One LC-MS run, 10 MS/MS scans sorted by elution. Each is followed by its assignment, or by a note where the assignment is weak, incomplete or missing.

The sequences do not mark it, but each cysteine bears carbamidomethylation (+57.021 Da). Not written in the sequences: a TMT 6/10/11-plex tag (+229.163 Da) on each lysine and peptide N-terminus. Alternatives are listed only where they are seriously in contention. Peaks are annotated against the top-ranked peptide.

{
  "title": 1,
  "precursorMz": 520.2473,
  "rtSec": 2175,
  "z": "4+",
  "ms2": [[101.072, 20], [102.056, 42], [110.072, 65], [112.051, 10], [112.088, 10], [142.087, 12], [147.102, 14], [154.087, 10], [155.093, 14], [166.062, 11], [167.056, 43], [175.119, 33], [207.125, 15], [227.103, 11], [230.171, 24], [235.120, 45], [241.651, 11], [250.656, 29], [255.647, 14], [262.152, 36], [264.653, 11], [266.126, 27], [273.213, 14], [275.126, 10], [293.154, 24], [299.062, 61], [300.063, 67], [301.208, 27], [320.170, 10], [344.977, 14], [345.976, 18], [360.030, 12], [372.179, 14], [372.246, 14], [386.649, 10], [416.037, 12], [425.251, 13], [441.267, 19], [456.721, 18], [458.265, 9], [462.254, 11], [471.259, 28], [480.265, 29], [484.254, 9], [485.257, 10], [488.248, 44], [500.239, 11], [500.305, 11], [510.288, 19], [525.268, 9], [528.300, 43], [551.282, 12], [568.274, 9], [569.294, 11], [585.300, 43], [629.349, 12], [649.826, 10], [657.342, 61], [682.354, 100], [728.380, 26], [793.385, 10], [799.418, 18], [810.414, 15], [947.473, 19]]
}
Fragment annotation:
| m/z | ion |
|---|---|
| 175.119 | y1 +R |
| 262.152 | y2 +S |
| 488.248 | y4 +PE |
| 585.300 | y5 +P |
| 293.154 | y5^2+ |
| 682.354 | y6 +P |
| 810.414 | y7 +Q |
| 947.473 | y8 +H |
| 301.208 | b1 +A |
| 372.246 | b2 +A |
| 568.274 | y5-NH3 |
| 793.385 | y7-NH3 |
| 441.267 | b3-H3PO4 |
| 528.300 | b4-H3PO4 |
| 657.342 | b5-H3PO4 |
| 728.380 | b6-H3PO4 |
| 799.418 | b7-H3PO4 |
| 649.826 | b11-H3PO4^2+ |
| 273.213 | a1 |
| 207.125 | int PH-CO |
| 227.103 | int PE |
| 235.120 | int PH |
| 266.126 | int HQ |
| 275.126 | int HH |
| 372.179 | int PHH |
| 500.239 | int PHHQ |
| 101.072 | imm. Q |
| 102.056 | imm. E |
| 110.072 | imm. H |
| 112.088 | imm. R-NH3 |
| 230.171 | whole tag |
Top candidate: AAS(ph)SEAAPHHQPPPESR (0.70); alternatively AASS(ph)EAAPHHQPPPESR (0.30)
The fragments leave the site open.

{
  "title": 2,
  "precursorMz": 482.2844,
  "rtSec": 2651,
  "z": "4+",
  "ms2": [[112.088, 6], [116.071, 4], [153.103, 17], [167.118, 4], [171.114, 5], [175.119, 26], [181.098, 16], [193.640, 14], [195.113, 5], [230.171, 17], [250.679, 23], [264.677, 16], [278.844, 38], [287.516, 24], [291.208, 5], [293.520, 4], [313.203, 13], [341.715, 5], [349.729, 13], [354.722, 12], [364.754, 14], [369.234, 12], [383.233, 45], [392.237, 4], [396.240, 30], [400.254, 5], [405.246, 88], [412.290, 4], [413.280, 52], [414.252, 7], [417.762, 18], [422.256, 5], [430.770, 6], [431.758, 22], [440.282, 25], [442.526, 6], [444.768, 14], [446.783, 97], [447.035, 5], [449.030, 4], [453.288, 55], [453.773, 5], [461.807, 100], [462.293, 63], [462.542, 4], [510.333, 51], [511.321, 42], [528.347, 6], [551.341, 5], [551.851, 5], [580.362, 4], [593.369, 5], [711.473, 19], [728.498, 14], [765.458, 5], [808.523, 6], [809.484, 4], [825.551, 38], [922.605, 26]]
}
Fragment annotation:
| m/z | ion |
|---|---|
| 175.119 | y1 +R |
| 728.498 | y4 +PVK |
| 364.754 | y4^2+ |
| 825.551 | y5 +P |
| 413.280 | y5^2+ |
| 922.605 | y6 +P |
| 461.807 | y6^2+ |
| 510.333 | y7^2+ +P |
| 193.640 | b1^2+ +R |
| 528.347 | b3 +AA |
| 264.677 | b3^2+ |
| 313.203 | b4^2+ +P |
| 711.473 | y4-NH3 |
| 808.523 | y5-NH3 |
| 453.288 | y6-NH3^2+ |
| 551.851 | y8-H3PO4^2+ |
| 440.282 | b2-NH3 |
| 511.321 | b3-NH3 |
| 354.722 | b5-H2O^2+ |
| 809.484 | b6-H3PO4 |
| 405.246 | b6-H3PO4^2+ |
| 453.773 | b7-H3PO4^2+ |
| 167.118 | int PP-CO |
| 195.113 | int PP |
| 112.088 | imm. R-NH3 |
| 230.171 | whole tag |
Top candidate: RAAPTT(ph)PPPPVKR (0.50); alternatively RAAPT(ph)TPPPPVKR (0.45)
The fragments leave the site open.

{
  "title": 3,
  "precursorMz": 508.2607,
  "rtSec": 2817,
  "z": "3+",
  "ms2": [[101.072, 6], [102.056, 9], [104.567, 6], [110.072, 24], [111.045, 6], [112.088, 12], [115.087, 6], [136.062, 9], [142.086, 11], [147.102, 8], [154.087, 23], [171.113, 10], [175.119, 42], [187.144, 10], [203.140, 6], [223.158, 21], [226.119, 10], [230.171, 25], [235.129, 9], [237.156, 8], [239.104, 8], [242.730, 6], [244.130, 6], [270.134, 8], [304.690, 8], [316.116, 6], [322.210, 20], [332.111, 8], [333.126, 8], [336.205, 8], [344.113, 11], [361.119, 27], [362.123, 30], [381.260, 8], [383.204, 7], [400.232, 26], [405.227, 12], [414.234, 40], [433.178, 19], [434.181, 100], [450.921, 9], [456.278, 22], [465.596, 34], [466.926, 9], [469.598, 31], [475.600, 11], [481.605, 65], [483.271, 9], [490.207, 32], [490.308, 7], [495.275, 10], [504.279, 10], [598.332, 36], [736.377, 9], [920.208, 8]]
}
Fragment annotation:
| m/z | ion |
|---|---|
| 175.119 | y1 +R |
| 400.232 | y3 +PQ |
| 598.332 | y5 +PT |
| 237.156 | b2^2+ +RS |
| 336.205 | b4^2+ +PT |
| 383.204 | y3-NH3 |
| 483.271 | y4-H2O |
| 456.278 | b2-NH3 |
| 414.234 | b6-H3PO4^2+ |
| 475.600 | precursor-H3PO4^3+ |
| 101.072 | imm. Q |
| 112.088 | imm. R-NH3 |
| 230.171 | whole tag |
Top candidate: RSPTSS(ph)PTPQR (0.90); alternatively RSPTS(ph)SPTPQR (0.05)
The fragments leave the site open.

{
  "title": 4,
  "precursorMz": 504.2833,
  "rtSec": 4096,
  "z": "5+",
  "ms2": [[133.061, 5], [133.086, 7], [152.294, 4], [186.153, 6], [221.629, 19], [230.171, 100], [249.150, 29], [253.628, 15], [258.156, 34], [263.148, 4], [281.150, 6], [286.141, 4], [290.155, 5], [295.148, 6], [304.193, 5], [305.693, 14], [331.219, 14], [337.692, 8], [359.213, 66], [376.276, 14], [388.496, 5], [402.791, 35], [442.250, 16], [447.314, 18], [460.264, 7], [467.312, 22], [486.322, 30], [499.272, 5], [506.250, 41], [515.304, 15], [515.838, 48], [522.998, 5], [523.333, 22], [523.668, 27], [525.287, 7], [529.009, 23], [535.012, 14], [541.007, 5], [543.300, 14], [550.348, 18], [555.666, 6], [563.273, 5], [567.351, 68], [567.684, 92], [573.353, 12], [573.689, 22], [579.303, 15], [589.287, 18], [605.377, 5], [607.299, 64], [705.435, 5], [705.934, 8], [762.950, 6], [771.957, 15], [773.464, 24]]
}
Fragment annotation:
| m/z | ion |
|---|---|
| 376.276 | y1 +K |
| 447.314 | y2 +A |
| 402.791 | y3^2+ +K |
| 467.312 | y4^2+ +E |
| 515.838 | y5^2+ +P |
| 359.213 | b1 +E |
| 506.250 | b2 +M(ox) |
| 607.299 | b3 +T |
| 550.348 | y6-H3PO4^2+ |
| 442.250 | b2-CH4SO |
| 543.300 | b3-CH4SO |
| 589.287 | b3-H2O |
| 331.219 | a1 |
| 579.303 | a3 |
| 230.171 | whole tag |
Top candidate: EM(ox)TLDQKS(ph)PEKAK (0.98)

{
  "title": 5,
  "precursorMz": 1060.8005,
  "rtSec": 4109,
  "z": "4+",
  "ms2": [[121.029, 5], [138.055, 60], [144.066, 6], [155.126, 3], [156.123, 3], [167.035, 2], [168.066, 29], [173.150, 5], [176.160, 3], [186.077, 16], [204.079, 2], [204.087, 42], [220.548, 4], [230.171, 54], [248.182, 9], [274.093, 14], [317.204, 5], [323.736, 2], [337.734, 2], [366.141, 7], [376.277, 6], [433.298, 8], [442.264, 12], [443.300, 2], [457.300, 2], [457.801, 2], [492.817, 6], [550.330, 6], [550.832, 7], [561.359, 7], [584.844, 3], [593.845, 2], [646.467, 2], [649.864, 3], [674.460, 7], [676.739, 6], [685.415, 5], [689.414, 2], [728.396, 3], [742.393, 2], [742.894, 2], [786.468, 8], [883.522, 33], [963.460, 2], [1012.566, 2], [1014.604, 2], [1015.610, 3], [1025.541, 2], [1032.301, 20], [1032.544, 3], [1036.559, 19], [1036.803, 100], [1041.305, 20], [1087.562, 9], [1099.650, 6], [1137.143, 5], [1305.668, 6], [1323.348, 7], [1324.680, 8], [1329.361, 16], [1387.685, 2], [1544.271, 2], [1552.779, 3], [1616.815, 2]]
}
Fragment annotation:
| m/z | ion |
|---|---|
| 376.277 | y1 +K |
| 433.298 | y2 +G |
| 561.359 | y3 +Q |
| 689.414 | y4 +Q |
| 786.468 | y5 +P |
| 883.522 | y6 +P |
| 442.264 | y6^2+ |
| 1012.566 | y7 +E |
| 685.415 | y8^2+ +K |
| 1014.604 | y12^2+ |
| 676.739 | y12^3+ |
| 317.204 | b1 +S |
| 674.460 | b2 +K |
| 337.734 | b2^2+ |
| 457.300 | b5^2+ +PAA |
| 492.817 | b6^2+ +A |
| 1099.650 | b7 +D |
| 550.330 | b7^2+ |
| 584.844 | b8-H3PO4^2+ |
| 742.393 | b11-H3PO4^2+ |
| 646.467 | a2 |
| 230.171 | whole tag |
| 457.801 | b5^2+ iso1 |
| 550.832 | b7^2+ iso1 |
| 742.894 | b11-H3PO4^2+ iso1 |
Top candidate: SKPAAADS(ph)EGEEEEEDTAKEKEPPQQGK (0.85); alternatively SKPAAADSEGEEEEEDT(ph)AKEKEPPQQGK (0.10)
The fragments leave the site open.

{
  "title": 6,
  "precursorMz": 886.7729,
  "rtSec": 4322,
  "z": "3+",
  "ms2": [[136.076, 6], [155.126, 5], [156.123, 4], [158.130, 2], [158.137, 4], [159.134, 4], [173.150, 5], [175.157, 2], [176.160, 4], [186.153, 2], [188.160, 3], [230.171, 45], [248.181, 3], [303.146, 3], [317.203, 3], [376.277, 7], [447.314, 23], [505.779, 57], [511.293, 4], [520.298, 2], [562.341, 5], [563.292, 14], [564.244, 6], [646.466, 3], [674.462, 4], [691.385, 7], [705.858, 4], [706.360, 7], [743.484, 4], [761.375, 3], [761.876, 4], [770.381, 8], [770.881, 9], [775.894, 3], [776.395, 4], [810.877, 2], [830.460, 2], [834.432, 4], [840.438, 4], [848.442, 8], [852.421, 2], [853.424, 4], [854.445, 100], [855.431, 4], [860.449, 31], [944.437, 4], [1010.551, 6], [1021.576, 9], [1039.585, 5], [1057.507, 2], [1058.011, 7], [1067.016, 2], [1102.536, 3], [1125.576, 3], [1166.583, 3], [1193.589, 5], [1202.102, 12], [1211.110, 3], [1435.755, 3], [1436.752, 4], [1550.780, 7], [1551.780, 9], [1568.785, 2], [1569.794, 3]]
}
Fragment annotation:
| m/z | ion |
|---|---|
| 376.277 | y1 +K |
| 447.314 | y2 +A |
| 562.341 | y3 +D |
| 691.385 | y4 +E |
| 1010.551 | y6 +YR |
| 505.779 | y6^2+ |
| 1125.576 | y7 +D |
| 563.292 | y7^2+ |
| 705.858 | y10^2+ +GLD |
| 770.381 | y11^2+ +E |
| 317.203 | b1 +S |
| 674.462 | b2 +K |
| 830.460 | y5-NH3 |
| 761.375 | y11-H2O^2+ |
| 743.484 | b3-H3PO4 |
| 1021.576 | b5-H3PO4 |
| 511.293 | b5-H3PO4^2+ |
| 1435.755 | b9-H3PO4 |
| 1550.780 | b10-H3PO4 |
| 775.894 | b10-H3PO4^2+ |
| 1057.507 | b14-H3PO4^2+ |
| 646.466 | a2 |
| 564.244 | int DYRE |
| 136.076 | imm. Y |
| 230.171 | whole tag |
| 706.360 | y10^2+ iso1 |
| 761.876 | y11-H2O^2+ iso1 |
| 770.881 | y11^2+ iso1 |
| 776.395 | b10-H3PO4^2+ iso1 |
| 1436.752 | b9-H3PO4 iso1 |
| 1551.780 | b10-H3PO4 iso1 |
Top candidate: SKS(ph)YDEGLDDYREDAK (0.99)

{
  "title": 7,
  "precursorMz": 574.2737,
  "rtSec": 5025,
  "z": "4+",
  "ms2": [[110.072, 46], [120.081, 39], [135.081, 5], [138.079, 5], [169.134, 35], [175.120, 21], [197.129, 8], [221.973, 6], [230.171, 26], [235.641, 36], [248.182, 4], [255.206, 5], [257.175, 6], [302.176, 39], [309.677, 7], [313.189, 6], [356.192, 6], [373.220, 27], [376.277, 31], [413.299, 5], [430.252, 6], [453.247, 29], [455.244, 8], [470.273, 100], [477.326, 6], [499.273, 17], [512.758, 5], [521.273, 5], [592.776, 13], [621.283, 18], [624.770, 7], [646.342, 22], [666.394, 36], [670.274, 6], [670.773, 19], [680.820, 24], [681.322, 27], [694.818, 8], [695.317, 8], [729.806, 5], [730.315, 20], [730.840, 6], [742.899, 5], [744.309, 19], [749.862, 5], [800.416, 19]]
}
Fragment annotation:
| m/z | ion |
|---|---|
| 175.120 | y1 +R |
| 373.220 | y3 +PT |
| 470.273 | y4 +P |
| 235.641 | y4^2+ |
| 666.394 | y6 +PV |
| 430.252 | b2 +AE |
| 670.274 | b10^2+ |
| 356.192 | y3-NH3 |
| 453.247 | y4-NH3 |
| 499.273 | b3-H3PO4 |
| 646.342 | b4-H3PO4 |
| 800.416 | b6-H3PO4 |
| 512.758 | b8-H3PO4^2+ |
| 592.776 | b9-H3PO4^2+ |
| 621.283 | b10-H3PO4^2+ |
| 694.818 | b11-H3PO4^2+ |
| 169.134 | int PV-CO |
| 197.129 | int PV |
| 110.072 | imm. H |
| 120.081 | imm. F |
| 230.171 | whole tag |
| 695.317 | b11-H3PO4^2+ iso1 |
Top candidate: AES(ph)FPGHSCGFAAPVPPTR (0.99)

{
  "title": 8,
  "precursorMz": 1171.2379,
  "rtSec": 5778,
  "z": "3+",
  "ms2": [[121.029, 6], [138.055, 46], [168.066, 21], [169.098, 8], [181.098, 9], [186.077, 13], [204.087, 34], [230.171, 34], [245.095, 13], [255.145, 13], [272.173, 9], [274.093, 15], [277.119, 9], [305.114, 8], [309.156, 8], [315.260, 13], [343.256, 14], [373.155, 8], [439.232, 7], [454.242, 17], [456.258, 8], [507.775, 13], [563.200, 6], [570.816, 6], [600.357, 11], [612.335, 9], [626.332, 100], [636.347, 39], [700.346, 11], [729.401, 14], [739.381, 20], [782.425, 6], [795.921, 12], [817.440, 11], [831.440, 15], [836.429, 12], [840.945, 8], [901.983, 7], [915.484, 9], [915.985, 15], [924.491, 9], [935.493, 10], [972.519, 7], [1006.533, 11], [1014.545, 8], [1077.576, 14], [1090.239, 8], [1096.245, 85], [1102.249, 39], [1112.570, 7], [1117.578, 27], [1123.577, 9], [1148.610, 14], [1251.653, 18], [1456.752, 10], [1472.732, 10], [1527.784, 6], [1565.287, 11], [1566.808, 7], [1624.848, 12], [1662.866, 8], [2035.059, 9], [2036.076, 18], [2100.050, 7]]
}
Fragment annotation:
| m/z | ion |
|---|---|
| 272.173 | y2 +PR |
| 456.258 | y4 +PS |
| 700.346 | y6 +PM(ox) |
| 343.256 | b1 +L |
| 600.357 | b4 +GAE |
| 729.401 | b5 +E |
| 1014.545 | b7 +ER |
| 507.775 | b7^2+ |
| 255.145 | y2-NH3 |
| 439.232 | y4-NH3 |
| 636.347 | y6-CH4SO |
| 836.429 | y8-CH4SO |
| 935.493 | y9-CH4SO |
| 1006.533 | y10-CH4SO |
| 1077.576 | y11-CH4SO |
| 1148.610 | y12-CH4SO |
| 1251.653 | b10-H3PO4 |
| 626.332 | b10-H3PO4^2+ |
| 739.381 | b12-H3PO4^2+ |
| 795.921 | b13-H3PO4^2+ |
| 831.440 | b14-H3PO4^2+ |
| 915.484 | b16-H3PO4^2+ |
| 315.260 | a1 |
| 373.155 | int PM(ox)Q |
| 230.171 | whole tag |
| 915.985 | b16-H3PO4^2+ iso1 |
Top candidate: LGAEEERPGT(ph)PELAPAPM(ox)QAAAVAEPM(ox)PSPR (0.90)

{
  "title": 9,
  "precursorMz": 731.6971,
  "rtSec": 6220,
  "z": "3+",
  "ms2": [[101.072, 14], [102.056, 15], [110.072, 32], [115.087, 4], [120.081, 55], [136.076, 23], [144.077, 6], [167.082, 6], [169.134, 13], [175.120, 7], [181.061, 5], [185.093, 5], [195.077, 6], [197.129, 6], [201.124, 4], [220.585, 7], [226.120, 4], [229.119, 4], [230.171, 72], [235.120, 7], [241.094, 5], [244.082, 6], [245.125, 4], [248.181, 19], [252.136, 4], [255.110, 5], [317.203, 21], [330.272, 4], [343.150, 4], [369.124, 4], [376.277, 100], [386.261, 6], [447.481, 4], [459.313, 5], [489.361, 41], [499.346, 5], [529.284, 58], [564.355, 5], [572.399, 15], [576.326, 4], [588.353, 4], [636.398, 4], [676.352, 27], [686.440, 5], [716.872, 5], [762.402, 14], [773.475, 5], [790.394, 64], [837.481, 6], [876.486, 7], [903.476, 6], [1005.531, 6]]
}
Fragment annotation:
| m/z | ion |
|---|---|
| 376.277 | y1 +K |
| 489.361 | y2 +L |
| 636.398 | y3 +M(ox) |
| 317.203 | b1 +S |
| 529.284 | b3 +PD |
| 676.352 | b4 +F |
| 790.394 | b5 +N |
| 903.476 | b6 +L |
| 572.399 | y3-CH4SO |
| 686.440 | y4-CH4SO |
| 773.475 | y5-CH4SO |
| 386.261 | a2 |
| 762.402 | a5 |
| 101.072 | imm. Q |
| 120.081 | imm. F |
| 230.171 | whole tag |
Top candidate: SPDFNLT(ph)GSQSNM(ox)LK (0.50); alternatively SPDFNLTGS(ph)QSNM(ox)LK (0.40); alternatively SPDFNLTGSQS(ph)NM(ox)LK (0.05)
The fragments leave the site open.

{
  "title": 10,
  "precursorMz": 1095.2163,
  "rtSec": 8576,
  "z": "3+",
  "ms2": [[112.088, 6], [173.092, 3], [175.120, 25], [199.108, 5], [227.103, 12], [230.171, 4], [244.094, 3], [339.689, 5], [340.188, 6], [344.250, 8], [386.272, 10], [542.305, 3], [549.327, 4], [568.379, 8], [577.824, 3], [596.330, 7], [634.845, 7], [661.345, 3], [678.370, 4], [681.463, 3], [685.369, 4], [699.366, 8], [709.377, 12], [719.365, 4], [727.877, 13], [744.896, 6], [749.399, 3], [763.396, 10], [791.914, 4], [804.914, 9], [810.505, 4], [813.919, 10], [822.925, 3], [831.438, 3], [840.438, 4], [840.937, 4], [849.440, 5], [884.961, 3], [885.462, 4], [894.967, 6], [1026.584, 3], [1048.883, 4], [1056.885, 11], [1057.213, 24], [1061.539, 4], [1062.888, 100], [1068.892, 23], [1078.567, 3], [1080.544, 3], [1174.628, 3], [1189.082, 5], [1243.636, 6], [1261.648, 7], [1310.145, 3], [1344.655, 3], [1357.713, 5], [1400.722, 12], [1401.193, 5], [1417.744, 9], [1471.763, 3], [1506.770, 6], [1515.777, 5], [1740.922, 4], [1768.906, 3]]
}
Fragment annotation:
| m/z | ion |
|---|---|
| 175.120 | y1 +R |
| 549.327 | y4 +AFR |
| 678.370 | y5 +E |
| 339.689 | y5^2+ |
| 1078.567 | y9 |
| 596.330 | y10^2+ +L |
| 1417.744 | y12 +PE |
| 709.377 | y12^2+ |
| 744.896 | y13^2+ +A |
| 894.967 | y17^2+ |
| 1080.544 | y21^2+ |
| 386.272 | b1 +R |
| 661.345 | y5-NH3 |
| 1061.539 | y9-NH3 |
| 1174.628 | y10-NH3 |
| 1400.722 | y12-NH3 |
| 1471.763 | y13-NH3 |
| 568.379 | b3-H3PO4 |
| 681.463 | b4-H3PO4 |
| 810.505 | b5-H3PO4 |
| 1026.584 | b7-H3PO4 |
| 542.305 | b8-H3PO4^2+ |
| 577.824 | b9-H3PO4^2+ |
| 634.845 | b10-H3PO4^2+ |
| 699.366 | b11-H3PO4^2+ |
| 727.877 | b12-H3PO4^2+ |
| 763.396 | b13-H3PO4^2+ |
| 813.919 | b14-H3PO4^2+ |
| 849.440 | b15-H3PO4^2+ |
| 1768.906 | b16-H3PO4 |
| 884.961 | b16-H3PO4^2+ |
| 340.188 | int PEL |
| 112.088 | imm. R-NH3 |
| 230.171 | whole tag |
| 885.462 | b16-H3PO4^2+ iso1 |
Top candidate: RLS(ph)LESEGANEGATAAPELSALEEAFRR (0.95); alternatively RLSLES(ph)EGANEGATAAPELSALEEAFRR (0.05)
The fragments leave the site open.

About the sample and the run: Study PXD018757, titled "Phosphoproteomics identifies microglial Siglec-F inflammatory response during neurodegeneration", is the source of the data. The biological source of the sample is Mus musculus. Sample conditions: method: TMT labelled, phosphopeptide enrichment, LC-MS/MS. Digest: trypsin. Acquired with HCD fragmentation.